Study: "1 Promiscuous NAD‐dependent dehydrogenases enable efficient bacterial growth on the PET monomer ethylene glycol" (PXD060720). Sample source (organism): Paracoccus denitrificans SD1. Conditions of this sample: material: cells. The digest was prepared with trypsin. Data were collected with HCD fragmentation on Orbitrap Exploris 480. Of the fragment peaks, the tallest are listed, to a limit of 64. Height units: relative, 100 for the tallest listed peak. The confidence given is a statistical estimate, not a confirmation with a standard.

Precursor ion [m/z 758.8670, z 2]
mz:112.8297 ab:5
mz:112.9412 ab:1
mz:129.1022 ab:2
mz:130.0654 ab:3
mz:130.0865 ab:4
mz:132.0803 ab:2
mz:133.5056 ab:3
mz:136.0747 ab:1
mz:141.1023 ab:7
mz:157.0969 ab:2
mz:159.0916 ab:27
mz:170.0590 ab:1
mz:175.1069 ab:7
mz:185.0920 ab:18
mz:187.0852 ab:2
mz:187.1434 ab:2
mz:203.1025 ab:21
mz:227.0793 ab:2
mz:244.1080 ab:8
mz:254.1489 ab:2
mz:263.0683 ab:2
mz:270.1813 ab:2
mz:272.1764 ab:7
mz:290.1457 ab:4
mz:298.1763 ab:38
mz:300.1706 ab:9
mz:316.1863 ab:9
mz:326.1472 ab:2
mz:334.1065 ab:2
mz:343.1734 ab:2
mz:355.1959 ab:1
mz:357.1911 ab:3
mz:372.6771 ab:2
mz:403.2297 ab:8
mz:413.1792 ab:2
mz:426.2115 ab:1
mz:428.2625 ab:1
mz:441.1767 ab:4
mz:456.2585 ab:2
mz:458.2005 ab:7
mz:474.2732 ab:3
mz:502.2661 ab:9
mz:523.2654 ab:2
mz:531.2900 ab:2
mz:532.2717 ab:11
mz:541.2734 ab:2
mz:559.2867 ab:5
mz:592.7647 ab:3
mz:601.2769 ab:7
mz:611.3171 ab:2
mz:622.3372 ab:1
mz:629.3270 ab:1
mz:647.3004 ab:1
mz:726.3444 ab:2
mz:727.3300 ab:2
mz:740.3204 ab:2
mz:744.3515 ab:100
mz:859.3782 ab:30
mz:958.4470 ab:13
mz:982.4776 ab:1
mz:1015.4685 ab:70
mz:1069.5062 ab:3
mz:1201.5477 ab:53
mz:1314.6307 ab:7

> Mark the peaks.
290.1457  y2
403.2297  y3
532.2717  y4
647.3004  y5
744.3515  y6
372.6771  y6++
859.3782  y7
958.4470  y8
1015.4685  y9
1201.5477  y10
601.2769  y10++
1314.6307  y11
203.1025  b2
316.1863  b3
502.2661  b4
559.2867  b5
726.3444  y6-H2O
727.3300  y6-NH3
592.7647  y10-NH3++
185.0920  b2-H2O
298.1763  b3-H2O
541.2734  b5-H2O
175.1069  a2
474.2732  a4
531.2900  a5
129.1022  internal-GV-CO
157.0969  internal-GV
244.1080  internal-WG
272.1764  internal-IW-CO
300.1706  internal-IW
343.1734  internal-WGV
357.1911  internal-IWG
456.2585  internal-IWGV
458.2005  internal-WGVD
611.3171  internal-PDEIR
159.0916  imm W

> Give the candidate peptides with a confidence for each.
#1 TTIWGVDPDEIRD - 99%

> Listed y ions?
y2, y3, y4, y5, y6, y7, y8, y9, y10 and y11.

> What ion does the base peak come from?
Ion y6 is the peak at m/z 744.3515: the last 6 residues (PDEIRD), charge 1+.

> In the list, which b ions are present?
b2, b3, b4 and b5.